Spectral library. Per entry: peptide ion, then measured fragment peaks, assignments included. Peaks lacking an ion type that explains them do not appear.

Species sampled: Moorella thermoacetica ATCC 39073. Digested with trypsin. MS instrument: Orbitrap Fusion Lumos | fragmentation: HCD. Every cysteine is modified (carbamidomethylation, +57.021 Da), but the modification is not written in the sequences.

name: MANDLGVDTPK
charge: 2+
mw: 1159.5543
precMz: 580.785
productMz: [129.103,130.086,147.113,175.090,203.085,226.155,244.166,300.153,301.114,345.215,432.153,460.245,559.305,616.330,729.414,844.441,958.486,1012.488,1029.520]
intensity: [638,229,491,722,364,247,891,142,151,273,168,198,163,1000,501,389,757,135,532]
ann: ["y1-H2O","y1-NH3","y1","a2","b2","y2-H2O","y2","y6-NH3++","internal-AND","y3","b4","y4","y5","y6","y7","y8","y9","y10-NH3","y10"]
Probability correct: 0.99

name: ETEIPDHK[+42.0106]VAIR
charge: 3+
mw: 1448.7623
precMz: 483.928
productMz: [110.071,143.118,175.119,213.087,342.130,359.241,383.241,440.752,458.310,480.273,489.280,520.252,628.415,880.499,977.549]
intensity: [176,104,483,190,92,119,454,165,191,304,1000,103,283,155,155]
ann: ["imm H","imm K(ac)","y1","b2-H2O","b3-H2O","y3","y6++","y7++","y4","y8-H2O++","y8++","internal-PDHK[+42.0106]","y5","y7","y8"]
Probability correct: 0.90

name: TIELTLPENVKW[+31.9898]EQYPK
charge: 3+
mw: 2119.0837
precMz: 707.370
productMz: [129.103,136.076,147.113,187.144,197.129,215.139,225.124,226.156,227.103,243.134,244.166,326.171,341.146,344.182,407.229,439.256,440.212,664.330,716.351,716.852,725.355,725.857,781.894,782.400,786.381,882.397,944.974,953.491,1010.489,1223.608,1449.705,1450.700]
intensity: [66,40,55,1000,58,342,38,38,31,84,206,150,70,180,50,30,52,91,46,47,266,276,43,61,52,55,34,43,86,46,190,195]
ann: ["y1-H2O","imm Y","y1","a2","b2-H2O","b2","internal-IE-H2O","y2-H2O","internal-PE","internal-IE","y2","b3-H2O","internal-PEN","b3","y3","b4-H2O","internal-PENV","y5","y11-H2O++","y11-H2O++ isotope","y11++","y11++ isotope","y12++","y12++ isotope","internal-PENVKW[+31.9898]","y6","y15-NH3++","y15++","y7","y9","y11","y11 isotope"]
Probability correct: 0.90